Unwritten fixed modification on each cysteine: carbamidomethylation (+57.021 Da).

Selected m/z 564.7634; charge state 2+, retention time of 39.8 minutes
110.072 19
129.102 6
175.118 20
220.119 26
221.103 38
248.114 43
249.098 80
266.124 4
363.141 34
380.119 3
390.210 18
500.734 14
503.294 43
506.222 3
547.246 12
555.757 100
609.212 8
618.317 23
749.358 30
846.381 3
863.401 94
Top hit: QHNMDLSQR
Probability: 99%
Other possibilities: n/a
Modifications: none | Precursor error: -1.7 ppm | Share of listed intensity explained: 86% | Bonds covered: 7 of 8 | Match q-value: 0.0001 | Source protein: OmpA/MotB domain-containing protein (yiaD, Q88PS5) | Protein's organism: Pseudomonas putida | Precursor neutral mass: 1127.512 Da | Residues the ladder does not order: S7-Q8
Ions assigned:
555.76,prec-H2O^2
863.40,y7
249.10,b2-NH3
248.11,b2-H2O
503.29,y4
363.14,b3-NH3
749.36,y6
618.32,y5
175.12,y1
110.07,imm. H
390.21,y3
500.73,y8^2
609.21,b5-NH3
266.12,b2
846.38,y7-NH3

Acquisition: In terms of species, the sample is from Pseudomonas putida KT2440. Recorded for this sample: strain: PaW85 (KT2440 isogenic); material: whole cells; genotype: truA deletion; medium: M9 glucose + casamino acids; time: mid-log phase. Digestion was done with trypsin. Measured on LTQ Orbitrap XL.